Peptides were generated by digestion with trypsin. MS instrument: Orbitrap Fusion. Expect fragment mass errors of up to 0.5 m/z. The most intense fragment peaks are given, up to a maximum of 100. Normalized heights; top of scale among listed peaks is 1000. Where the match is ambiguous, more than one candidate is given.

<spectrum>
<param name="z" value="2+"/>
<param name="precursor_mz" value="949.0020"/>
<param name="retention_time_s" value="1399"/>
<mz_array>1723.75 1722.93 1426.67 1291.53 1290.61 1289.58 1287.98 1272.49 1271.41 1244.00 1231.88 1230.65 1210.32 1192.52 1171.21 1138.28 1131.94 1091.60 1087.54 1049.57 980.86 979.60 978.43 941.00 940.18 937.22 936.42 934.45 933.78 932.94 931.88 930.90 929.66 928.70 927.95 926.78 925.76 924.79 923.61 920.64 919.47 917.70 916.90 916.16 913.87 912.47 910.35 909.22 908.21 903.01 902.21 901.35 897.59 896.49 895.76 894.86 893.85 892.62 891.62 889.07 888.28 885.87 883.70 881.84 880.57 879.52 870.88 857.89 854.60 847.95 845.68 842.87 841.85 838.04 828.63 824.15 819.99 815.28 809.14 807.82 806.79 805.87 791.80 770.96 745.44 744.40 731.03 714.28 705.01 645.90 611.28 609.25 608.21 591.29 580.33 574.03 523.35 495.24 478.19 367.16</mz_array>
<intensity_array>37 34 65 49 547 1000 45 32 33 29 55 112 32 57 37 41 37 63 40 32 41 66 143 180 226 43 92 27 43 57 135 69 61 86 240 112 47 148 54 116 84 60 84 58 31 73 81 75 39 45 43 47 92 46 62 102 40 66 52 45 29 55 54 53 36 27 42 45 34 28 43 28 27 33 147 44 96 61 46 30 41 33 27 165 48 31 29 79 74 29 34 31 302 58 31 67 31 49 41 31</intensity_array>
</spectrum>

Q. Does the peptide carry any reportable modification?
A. No reportable modification.

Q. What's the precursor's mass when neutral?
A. Subtract 1.00728 from the m/z and multiply the result by 2: 1895.989 Da.

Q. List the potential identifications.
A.
1. IKDNHPTLYQNEAVVR	almost certain, 99%

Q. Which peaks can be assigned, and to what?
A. 815.28 = y7 | 978.43 = y8 +Y | 1289.58 = y11 +PTL | 1426.67 = y12 +H | 770.96 = y13++ +N | 828.63 = y14++ +D | 608.21 = b5 | 919.47 = b8 +PTL | 1722.93 = b15 | 591.29 = b5-NH3 | 901.35 = b8-H2O | 580.33 = a5 | 940.18 = prec-H2O++ | 609.25 = b5 isotope | 979.60 = y8 isotope | 1290.61 = y11 isotope | 1723.75 = b15 isotope

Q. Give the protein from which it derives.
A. Glucose-1-phosphate adenylyltransferase subunit GlgD (glgD, A0AAC9QTD6), residues 274 to 289.

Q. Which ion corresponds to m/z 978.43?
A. You are looking at y8 at m/z 978.43, which corresponds to the last 8 residues (YQNEAVVR), charge 1+.

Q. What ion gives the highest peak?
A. The peak at m/z 1289.58 comes from y11, that is, the last 11 residues (PTLYQNEAVVR), charge 1+.